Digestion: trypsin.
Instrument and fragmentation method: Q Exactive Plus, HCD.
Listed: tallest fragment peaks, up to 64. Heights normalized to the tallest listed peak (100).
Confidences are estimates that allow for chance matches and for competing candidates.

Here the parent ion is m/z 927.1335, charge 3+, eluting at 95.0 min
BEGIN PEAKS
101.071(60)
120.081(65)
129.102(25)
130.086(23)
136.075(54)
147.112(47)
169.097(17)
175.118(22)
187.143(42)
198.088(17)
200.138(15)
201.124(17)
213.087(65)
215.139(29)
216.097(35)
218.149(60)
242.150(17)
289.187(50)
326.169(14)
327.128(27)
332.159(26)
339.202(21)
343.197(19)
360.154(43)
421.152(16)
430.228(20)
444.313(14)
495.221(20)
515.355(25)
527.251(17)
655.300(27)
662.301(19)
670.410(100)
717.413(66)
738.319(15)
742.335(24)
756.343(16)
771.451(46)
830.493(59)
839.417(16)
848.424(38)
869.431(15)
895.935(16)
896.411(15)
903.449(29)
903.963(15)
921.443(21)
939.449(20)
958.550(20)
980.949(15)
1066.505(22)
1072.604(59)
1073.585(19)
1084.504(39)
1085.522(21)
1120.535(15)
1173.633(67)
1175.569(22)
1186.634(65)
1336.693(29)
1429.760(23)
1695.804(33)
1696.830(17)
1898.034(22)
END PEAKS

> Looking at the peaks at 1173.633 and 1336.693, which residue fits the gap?
Measured gap 163.060 versus residue mass 163.063: a match to tyrosine (Y).

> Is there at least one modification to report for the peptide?
No, nothing to report.

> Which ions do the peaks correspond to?
- y1, 147.11
- y2, 218.15
- y3, 289.19
- y5, 515.36
- y7, 717.41
- y8, 830.49
- y9, 958.55
- y10, 1072.60
- y11, 1173.63
- y12, 1336.69
- y15++, 848.42
- y21++, 1175.57
- b2, 215.14
- b3, 343.20
- b4, 430.23
- b7, 756.34
- y1-H2O, 129.10
- y1-NH3, 130.09
- y2-H2O, 200.14
- y2-NH3, 201.12
- y15-H2O++, 839.42
- y16-H2O++, 903.45
- y16-NH3++, 903.96
- b3-NH3, 326.17
- b9-NH3, 939.45
- b10-H2O, 1066.51
- a2, 187.14
- precursor-NH3+++, 921.44
- internal QS-H2O, 198.09
- internal PD, 213.09
- internal QS, 216.10
- internal LQ, 242.15
- internal PDN, 327.13
- internal IQP, 339.20
- internal PDF, 360.15
- internal PDNSIQ, 655.30
- imm. Q, 101.07
- imm. F, 120.08
- imm. Y, 136.08

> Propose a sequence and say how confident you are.
- TLQSPDNSIQPDFYTNQLSDLLAAK, 98%